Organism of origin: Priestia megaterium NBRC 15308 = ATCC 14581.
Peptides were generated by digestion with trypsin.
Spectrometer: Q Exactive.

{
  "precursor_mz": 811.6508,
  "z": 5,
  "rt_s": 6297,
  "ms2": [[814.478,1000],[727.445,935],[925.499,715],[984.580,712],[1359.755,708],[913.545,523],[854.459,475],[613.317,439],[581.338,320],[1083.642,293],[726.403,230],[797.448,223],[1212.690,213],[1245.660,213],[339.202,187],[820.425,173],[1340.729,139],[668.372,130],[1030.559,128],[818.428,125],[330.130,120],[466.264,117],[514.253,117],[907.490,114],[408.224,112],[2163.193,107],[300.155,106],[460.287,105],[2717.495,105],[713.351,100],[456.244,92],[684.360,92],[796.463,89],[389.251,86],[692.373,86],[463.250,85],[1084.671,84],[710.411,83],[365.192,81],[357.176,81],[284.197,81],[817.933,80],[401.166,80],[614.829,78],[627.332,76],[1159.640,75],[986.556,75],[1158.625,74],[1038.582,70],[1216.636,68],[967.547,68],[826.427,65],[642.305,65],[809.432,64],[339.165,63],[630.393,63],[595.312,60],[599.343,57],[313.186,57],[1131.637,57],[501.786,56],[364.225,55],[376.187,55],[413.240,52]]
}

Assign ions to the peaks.
y3 +NKK at 389.251; y4 +A at 460.287; y6 +GL at 630.393; y7 +P at 727.445; y7^2+ at 364.225; y8 +S at 814.478; y9 +V at 913.545; y10 +A at 984.580; y11 +V at 1083.642; y12 +E at 1212.690; y13 +F at 1359.755; y20 at 2163.193; y21^2+ +V at 1131.637; y26 at 2717.495; b3 +VLA at 284.197; b4 +E at 413.240; b6 +EA at 613.317; b7 +L at 726.403; b8 +Q at 854.459; b9 +A at 925.499; b10 +I at 1038.582; y7-NH3 at 710.411; y8-H2O at 796.463; y8-NH3 at 797.448; y10-NH3 at 967.547; b6-H2O at 595.312; b9-H2O at 907.490; internal-LGE at 300.155; internal-ALQ at 313.186; internal-AEE at 330.130; internal-QPI at 339.202; internal-PTSA at 357.176; internal-VHQ at 365.192; internal-FEV at 376.187; internal-AEEA at 401.166; internal-PTSAV at 456.244; internal-PGLANK at 581.338

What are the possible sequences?
VLAEEALQAILGEPTSAVVHQPIQSIFEVAVSPGLANKK (prob. 0.99)

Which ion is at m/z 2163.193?
m/z 2163.193 represents y20, namely the last 20 residues (HQPIQSIFEVAVSPGLANKK), charge 1+.

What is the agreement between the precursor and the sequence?
From the calculated m/z, 811.6503, an error of +0.6 ppm follows.